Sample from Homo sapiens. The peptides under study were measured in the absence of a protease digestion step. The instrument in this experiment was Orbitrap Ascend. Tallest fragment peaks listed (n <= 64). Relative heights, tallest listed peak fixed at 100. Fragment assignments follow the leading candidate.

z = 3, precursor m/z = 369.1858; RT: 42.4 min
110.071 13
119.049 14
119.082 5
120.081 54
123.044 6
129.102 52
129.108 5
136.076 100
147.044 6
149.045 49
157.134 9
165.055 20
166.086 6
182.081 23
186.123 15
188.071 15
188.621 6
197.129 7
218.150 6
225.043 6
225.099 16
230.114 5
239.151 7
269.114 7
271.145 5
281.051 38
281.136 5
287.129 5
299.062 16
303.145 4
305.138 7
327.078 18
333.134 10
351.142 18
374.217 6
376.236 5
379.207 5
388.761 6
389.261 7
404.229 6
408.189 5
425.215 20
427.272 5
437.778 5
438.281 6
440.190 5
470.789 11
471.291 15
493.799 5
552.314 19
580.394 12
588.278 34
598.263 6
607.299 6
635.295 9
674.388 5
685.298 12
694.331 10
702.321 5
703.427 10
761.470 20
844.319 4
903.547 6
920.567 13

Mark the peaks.
  182.081 y1
  269.114 y2
  425.215 y3
  588.278 y4
  702.321 y5
  186.123 b2
  404.229 b4
  408.189 y3-NH3
  685.298 y5-NH3
  239.151 b3-H2O
  120.081 b3-H2O²⁺
  376.236 a4
  136.076 immonium Y

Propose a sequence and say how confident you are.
{"GKAFNYRSY": "99%"}

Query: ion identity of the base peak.
That's immonium Y at m/z 136.076, in other words the immonium ion of tyrosine.

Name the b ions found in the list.
b2 and b4.

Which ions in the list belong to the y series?
y1, y2, y3, y4 and y5.